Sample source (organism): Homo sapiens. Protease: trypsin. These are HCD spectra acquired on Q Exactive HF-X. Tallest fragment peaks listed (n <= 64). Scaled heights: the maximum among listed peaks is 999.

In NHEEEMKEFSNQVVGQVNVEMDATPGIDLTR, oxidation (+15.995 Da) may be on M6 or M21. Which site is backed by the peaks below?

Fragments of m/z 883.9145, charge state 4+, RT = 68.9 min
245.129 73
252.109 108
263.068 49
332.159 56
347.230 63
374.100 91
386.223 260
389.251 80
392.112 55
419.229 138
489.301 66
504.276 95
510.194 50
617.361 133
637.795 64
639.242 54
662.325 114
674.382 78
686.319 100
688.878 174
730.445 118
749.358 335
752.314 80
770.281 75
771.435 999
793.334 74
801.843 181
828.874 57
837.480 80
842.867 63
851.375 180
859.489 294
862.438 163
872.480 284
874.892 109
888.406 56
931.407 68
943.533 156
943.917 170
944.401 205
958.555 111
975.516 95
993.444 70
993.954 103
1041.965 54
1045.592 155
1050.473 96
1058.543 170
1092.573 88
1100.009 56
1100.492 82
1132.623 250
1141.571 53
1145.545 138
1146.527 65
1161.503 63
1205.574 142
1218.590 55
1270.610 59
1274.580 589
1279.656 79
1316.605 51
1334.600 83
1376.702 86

M21, not M6, is consistent with b13^2+ at 801.843, b14^2+ at 851.375 and b16^2+ at 943.917. Site assignment: M21 (NHEEEMKEFSNQVVGQVNVEM[+15.9949]DATPGIDLTR).

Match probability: 0.99
Fragment annotation:
mz,ion
252.109,b2
263.068,int(M[+15.9949]D)
374.100,int(EM[+15.9949]D-H2O)
386.223,y7^2+
389.251,y3
392.112,int(EM[+15.9949]D)
504.276,y4
510.194,b4
617.361,y5
639.242,b5
674.382,y6
752.314,b12^2+
770.281,b6
771.435,y7
793.334,b13-NH3^2+
801.843,b13^2+
842.867,b14-NH3^2+
851.375,b14^2+
872.480,y8
943.533,y9
943.917,b16^2+
993.444,b17^2+
993.954,b17^2+ isotope
1041.965,b18-NH3^2+
1050.473,b18^2+
1058.543,y10
1100.009,b19^2+
1205.574,y11
1316.605,y12-H2O
1334.600,y12
Apparently also in the isolation window: LTESINRDSEEPFSSVEIQAALSK/3 at m/z 884.11, with y3 347.230, y5 489.301, y7 730.445, y8 859.489, y9 958.555, y10 1045.592, y11 1132.623, b10 1145.545, b11 1274.580